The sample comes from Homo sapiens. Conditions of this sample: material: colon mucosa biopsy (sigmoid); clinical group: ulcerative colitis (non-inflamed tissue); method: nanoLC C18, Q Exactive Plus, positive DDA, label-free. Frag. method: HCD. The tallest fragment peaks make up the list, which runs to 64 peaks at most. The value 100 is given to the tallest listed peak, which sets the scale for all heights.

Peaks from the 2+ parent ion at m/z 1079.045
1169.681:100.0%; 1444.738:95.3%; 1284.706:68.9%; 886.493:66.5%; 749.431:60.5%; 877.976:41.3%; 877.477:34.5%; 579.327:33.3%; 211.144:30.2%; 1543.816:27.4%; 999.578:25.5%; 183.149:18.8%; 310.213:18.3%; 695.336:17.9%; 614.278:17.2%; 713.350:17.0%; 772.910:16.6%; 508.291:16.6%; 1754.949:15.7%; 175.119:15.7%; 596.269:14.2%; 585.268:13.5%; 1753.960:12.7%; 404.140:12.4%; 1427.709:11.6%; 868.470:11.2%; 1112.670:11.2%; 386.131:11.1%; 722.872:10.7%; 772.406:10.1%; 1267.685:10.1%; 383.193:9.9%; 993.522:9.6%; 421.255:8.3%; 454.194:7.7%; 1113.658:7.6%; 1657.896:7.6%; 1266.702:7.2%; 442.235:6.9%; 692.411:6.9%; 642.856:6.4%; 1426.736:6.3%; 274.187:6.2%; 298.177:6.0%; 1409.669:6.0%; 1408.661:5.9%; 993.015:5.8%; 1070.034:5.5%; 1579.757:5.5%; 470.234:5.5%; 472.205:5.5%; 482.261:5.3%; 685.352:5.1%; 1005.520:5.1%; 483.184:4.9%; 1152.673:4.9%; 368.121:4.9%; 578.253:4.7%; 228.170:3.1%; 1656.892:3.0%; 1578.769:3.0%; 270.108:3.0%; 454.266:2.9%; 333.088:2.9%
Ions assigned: 175.119 = y1, 274.187 = y2, 421.255 = y3, 508.291 = y4, 579.327 = y5, 692.411 = y6, 749.431 = y7, 886.493 = y8, 999.578 = y9, 1112.670 = y10, 1169.681 = y11, 1284.706 = y12, 642.856 = y12++, 1444.738 = y13, 722.872 = y13++, 1543.816 = y14, 772.406 = y14++, 1656.892 = y15, 1753.960 = y16, 877.477 = y16++, 993.015 = y19++, 404.140 = b5, 614.278 = b7, 713.350 = b8, 1408.661 = b14, 1578.769 = b16, 868.470 = y8-H2O, 1266.702 = y12-H2O, 1267.685 = y12-NH3, 1426.736 = y13-H2O, 1427.709 = y13-NH3, 386.131 = b5-H2O, 483.184 = b6-H2O, 596.269 = b7-H2O, 695.336 = b8-H2O, 685.352 = a8, 1070.034 = prec-H2O++, 183.149 = PL-CO internal, 211.144 = PL internal, 298.177 = SPL internal, 310.213 = PLV internal, 333.088 = C(cam)N(deam)G internal, 585.268 = PLVC(cam)N(deam) internal, 772.910 = y14++ isotope, 877.976 = y16++ isotope, 993.522 = y19++ isotope, 1409.669 = b14 isotope, 1754.949 = y16 isotope
Top hit: GDSGSPLVC(cam)N(deam)GLIHGIASFVR
Certainty: 99%
Other contenders: none in contention
Molecular formula: C93H149N27O30S | Source protein: Neutrophil elastase (ELANE, P08246) | Measured neutral mass: 2156.075 Da | Residues whose order the peaks leave open: G1-D2, S3-S5